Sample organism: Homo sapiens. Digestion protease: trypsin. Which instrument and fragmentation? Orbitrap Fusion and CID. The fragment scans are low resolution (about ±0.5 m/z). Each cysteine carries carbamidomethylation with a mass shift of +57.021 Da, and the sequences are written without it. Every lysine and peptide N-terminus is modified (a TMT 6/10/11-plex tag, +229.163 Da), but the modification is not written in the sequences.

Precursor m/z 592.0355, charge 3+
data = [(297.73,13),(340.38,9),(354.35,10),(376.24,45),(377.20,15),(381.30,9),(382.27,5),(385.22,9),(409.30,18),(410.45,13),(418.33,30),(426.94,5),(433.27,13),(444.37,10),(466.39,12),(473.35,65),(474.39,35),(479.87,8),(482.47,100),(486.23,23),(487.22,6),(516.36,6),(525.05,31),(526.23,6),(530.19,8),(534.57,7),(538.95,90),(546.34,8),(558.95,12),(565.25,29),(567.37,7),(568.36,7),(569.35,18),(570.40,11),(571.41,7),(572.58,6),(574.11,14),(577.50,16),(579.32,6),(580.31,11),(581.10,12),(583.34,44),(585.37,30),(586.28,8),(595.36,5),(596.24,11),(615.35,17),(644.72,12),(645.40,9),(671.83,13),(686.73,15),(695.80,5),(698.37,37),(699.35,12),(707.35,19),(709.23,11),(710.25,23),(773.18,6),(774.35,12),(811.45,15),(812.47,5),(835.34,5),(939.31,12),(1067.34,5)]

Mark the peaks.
[(297.73, "b3++"), (354.35, "b4++"), (385.22, "y3"), (418.33, "b5++"), (473.35, "b6-H2O++"), (482.47, "b6++"), (486.23, "y4"), (487.22, "y4 isotope"), (538.95, "b7++"), (567.37, "y5-H2O"), (568.36, "y5-NH3"), (585.37, "y5"), (586.28, "y5 isotope"), (595.36, "b8++"), (644.72, "b9++"), (698.37, "y6"), (699.35, "y6 isotope"), (707.35, "b4"), (811.45, "y7"), (812.47, "y7 isotope"), (835.34, "b5")]

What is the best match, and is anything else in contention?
{"VHQIQQILVTLPR": 0.99}

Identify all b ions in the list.
b3, b4, b5, b6, b7, b8 and b9.

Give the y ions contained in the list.
y3, y4, y5, y6 and y7.